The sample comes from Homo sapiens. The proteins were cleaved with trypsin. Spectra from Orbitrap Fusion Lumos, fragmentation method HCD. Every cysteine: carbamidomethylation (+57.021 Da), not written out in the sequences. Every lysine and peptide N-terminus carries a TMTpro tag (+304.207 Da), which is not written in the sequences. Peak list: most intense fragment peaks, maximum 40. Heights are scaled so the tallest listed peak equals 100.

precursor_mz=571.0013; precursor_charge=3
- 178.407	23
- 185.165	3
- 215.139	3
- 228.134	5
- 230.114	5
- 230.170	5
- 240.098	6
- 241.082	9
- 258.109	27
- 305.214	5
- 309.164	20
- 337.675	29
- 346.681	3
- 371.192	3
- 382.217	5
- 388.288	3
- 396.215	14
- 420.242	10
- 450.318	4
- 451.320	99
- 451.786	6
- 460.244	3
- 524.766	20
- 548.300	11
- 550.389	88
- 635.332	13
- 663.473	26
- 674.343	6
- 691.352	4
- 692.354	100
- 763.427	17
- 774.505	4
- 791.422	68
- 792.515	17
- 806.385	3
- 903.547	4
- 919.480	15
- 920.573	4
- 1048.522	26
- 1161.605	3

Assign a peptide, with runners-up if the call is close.
DQSGVQELVK - 0.99

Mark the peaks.
y1 at 451.320, y2 at 550.389, y3 at 663.473, y4 at 792.515, y5 at 920.573, b1 at 420.242, b2 at 548.300, b3 at 635.332, b4 at 692.354, b5 at 791.422, b6 at 919.480, b7 at 1048.522, b8 at 1161.605, y4-H2O at 774.505, y5-NH3 at 903.547, y5-H2O++ at 451.786, b4-H2O at 674.343, a5 at 763.427, internal VQ at 228.134, internal QE-CO at 230.114, internal QE-H2O at 240.098, internal QE at 258.109, internal QEL at 371.192, whole tag at 305.214

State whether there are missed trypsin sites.
Missed sites: 0.

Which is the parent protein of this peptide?
Armadillo repeat-containing protein 6 (ARMC6, Q6NXE6), residues 336 to 345.

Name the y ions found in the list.
y1, y2, y3, y4 and y5.